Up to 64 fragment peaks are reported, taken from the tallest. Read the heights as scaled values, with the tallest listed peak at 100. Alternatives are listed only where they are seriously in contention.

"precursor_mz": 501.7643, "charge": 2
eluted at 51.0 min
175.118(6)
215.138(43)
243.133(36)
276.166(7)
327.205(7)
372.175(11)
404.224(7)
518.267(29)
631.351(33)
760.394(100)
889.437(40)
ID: LEELNQTR
Est. probability: 99%
Other contenders: none in contention
Mods: none; Theoretical neutral mass: 1001.5142 Da; Precursor mass error: -0.1 ppm; Intensity explained: 98%; Cleavages seen: 7 of 7; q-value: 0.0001; Termini: one end was not made by the enzyme
Fragment matches:
y1 175.12
y2 276.17
y3 404.22
y4 518.27
y5 631.35
y6 760.39
y7 889.44
b2 243.13
b3 372.18
a2 215.14

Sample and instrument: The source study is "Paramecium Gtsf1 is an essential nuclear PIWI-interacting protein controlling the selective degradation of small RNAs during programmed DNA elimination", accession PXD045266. The sample analysed here came from Paramecium triaurelia. Recorded for this sample: strain: 51; material: whole cells; time: about 1.5 h before onset of autogamy; extract: anti-FLAG immunoprecipitation. The digestion used trypsin. Acquisition was done on LTQ Orbitrap Elite.